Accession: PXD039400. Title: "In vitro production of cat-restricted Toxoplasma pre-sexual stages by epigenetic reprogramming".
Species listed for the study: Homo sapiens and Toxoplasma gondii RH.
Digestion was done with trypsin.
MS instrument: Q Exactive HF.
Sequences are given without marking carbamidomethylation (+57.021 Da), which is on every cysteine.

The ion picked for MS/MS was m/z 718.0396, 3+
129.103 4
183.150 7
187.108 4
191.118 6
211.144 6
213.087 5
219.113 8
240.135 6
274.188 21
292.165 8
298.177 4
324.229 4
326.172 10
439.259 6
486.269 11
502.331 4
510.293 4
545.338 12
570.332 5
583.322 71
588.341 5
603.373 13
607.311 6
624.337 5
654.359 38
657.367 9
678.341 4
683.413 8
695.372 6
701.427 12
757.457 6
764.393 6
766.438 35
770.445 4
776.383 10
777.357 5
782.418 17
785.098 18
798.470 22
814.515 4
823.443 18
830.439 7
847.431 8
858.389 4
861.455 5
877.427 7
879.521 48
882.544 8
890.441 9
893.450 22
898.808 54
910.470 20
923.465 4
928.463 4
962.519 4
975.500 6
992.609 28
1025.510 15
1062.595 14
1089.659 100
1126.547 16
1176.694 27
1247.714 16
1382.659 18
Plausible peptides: {"AFLPDILANATDQQAPPDVR": "99%"}
Modified residues: none; Molecular formula: C95H150N26O31; Monoisotopic mass: 2151.0960 Da; Cleavages seen: 11 of 19; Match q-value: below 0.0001; Protein match: Putative GCN1 (BN1205_024090, A0A0F7UX84); Protein positions: 2295-2314; Organism: Toxoplasma gondii; Stretches of unproven order: A1-F2, L3-I6, A8-A10, P17-D18, V19-R20
Matched peaks:
191.118  a2
219.113  b2
274.188  y2
292.165  y5++
326.172  internal LPD
439.259  internal LPDI
486.269  y4
510.293  internal PDILA
583.322  y5
624.337  internal PDILAN
654.359  y6
657.367  b6
764.393  y7-H2O
770.445  b7
782.418  y7
893.450  y8-NH3
910.470  y8
1025.510  y9
1126.547  y10
1382.659  y13